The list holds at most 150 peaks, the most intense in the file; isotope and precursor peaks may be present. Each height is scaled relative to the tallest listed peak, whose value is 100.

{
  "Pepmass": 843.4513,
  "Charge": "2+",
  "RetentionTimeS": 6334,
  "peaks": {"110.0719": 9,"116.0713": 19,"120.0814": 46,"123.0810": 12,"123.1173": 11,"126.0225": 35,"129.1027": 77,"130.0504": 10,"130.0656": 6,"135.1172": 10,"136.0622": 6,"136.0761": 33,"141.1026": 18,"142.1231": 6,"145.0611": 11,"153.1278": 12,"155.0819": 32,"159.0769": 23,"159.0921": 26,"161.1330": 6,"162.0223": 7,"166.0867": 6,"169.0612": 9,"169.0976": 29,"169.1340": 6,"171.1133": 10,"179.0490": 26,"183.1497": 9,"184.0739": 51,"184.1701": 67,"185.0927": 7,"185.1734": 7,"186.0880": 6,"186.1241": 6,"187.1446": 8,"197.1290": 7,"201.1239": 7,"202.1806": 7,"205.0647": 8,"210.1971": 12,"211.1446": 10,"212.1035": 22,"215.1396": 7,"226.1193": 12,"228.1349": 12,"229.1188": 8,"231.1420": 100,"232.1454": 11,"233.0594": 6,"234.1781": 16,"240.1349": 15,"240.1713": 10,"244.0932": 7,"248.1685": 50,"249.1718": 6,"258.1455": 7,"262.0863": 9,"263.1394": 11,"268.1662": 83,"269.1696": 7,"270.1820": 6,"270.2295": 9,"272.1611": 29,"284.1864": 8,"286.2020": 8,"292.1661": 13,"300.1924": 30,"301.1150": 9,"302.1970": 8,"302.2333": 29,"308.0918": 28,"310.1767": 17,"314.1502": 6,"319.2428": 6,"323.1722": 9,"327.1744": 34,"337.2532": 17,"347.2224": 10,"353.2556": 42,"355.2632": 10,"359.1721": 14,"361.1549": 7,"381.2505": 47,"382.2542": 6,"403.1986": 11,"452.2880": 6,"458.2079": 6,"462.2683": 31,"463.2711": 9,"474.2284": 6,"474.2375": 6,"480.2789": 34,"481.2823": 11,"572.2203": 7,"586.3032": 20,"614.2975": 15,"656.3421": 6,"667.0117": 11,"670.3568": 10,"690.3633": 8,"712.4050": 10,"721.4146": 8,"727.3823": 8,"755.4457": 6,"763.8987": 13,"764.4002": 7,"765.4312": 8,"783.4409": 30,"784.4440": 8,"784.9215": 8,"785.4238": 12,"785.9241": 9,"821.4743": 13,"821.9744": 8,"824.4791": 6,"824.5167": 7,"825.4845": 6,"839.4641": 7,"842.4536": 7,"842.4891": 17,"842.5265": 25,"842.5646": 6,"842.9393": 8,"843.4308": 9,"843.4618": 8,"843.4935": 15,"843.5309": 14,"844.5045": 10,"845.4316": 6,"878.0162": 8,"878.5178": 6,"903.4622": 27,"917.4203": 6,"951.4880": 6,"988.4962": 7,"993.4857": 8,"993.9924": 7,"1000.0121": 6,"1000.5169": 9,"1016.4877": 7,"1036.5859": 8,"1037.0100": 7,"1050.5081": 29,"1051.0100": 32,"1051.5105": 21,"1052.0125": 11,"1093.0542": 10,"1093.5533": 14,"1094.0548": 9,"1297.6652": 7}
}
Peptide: PGLIPSFAPGVGM(+15.99)GVLGT
Estimated probability: 0.90
Modified residues: oxidation on M13 | Formula: C77H124N18O22S | Monoisotopic mass: 1684.8858 Da | Matched intensity: 19% | Backbone bonds with an ion: 7 of 17 | Species: Mus musculus | Precursor neutral mass: 1684.888 Da | Stretches of unproven order: P1-G2, P5-F7, P9-V11, G12-G14, V15-T18
Annotation: b3 (268.17) | b4 (381.25) | imm F (120.08) | a4 (353.26) | b2 (155.08) | b8 (783.44) | y3-H2O (272.16) | y10 (903.46) | y2-H2O (159.08) | b7 (712.41) | a3 (240.17) | b8-H2O (765.43) | b11 (1036.59) | b8 13C (784.44) | b14 (1297.67) | y10-CH4SO (839.46) | b3 13C (269.17) | a8 (755.45) | b4 13C (382.25)

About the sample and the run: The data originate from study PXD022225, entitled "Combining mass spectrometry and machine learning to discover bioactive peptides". Source species: Mus musculus. Which protease was used? None; the peptides were measured undigested. Fragment ions were generated by HCD.